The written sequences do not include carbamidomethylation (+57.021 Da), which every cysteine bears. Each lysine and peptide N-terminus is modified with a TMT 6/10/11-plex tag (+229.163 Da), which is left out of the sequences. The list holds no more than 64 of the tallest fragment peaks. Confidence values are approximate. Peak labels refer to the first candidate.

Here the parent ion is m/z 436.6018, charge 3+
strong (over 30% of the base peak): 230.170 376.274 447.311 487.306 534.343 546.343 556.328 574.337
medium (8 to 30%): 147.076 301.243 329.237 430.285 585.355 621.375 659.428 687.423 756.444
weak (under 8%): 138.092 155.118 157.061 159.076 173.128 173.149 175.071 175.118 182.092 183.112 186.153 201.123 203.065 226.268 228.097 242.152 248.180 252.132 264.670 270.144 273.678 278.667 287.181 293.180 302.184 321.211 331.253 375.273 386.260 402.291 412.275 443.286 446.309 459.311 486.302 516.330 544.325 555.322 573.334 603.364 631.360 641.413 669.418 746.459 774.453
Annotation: 376.274 y1+; 447.311 y2+; 534.343 y3+; 621.375 y4+; 329.237 b1+; 430.285 b2+; 487.306 b3+; 574.337 b4+; 687.423 b5+; 774.453 b6+; 516.330 y3-H2O+; 603.364 y4-H2O+; 302.184 y4-H2O++; 412.275 b2-H2O+; 556.328 b4-H2O+; 669.418 b5-H2O+; 756.444 b6-H2O+; 301.243 a1+; 402.291 a2+; 459.311 a3+; 546.343 a4+; 659.428 a5+; 746.459 a6+; 147.076 internal-SS-CO; 157.061 internal-SS-H2O; 159.076 internal-TG; 173.128 internal-SL-CO; 175.071 internal-SS; 183.112 internal-SL-H2O; 201.123 internal-SL; 230.170 whole tag
Leading candidate: VTGSLSSAK
Confidence: 0.99
Formula: C51[13C]8H104N12[15N]2O18
Monoisotopic mass: 1306.7862 Da
Explained intensity: 86%
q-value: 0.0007
Protein match: Flap endonuclease 1 (FEN1, P39748)
Measured neutral mass: 1306.784 Da
Residues whose order the peaks leave open: none

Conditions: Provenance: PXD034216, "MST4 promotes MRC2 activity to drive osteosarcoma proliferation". Species of origin: Homo sapiens. Recorded for this sample: strain: SaOS-2; material: osteosarcoma cells; tmt mix: MST4 overexpression and empty vector control, three replicates each. Protein cleavage by trypsin. Instrument = Orbitrap Fusion; fragmentation = HCD.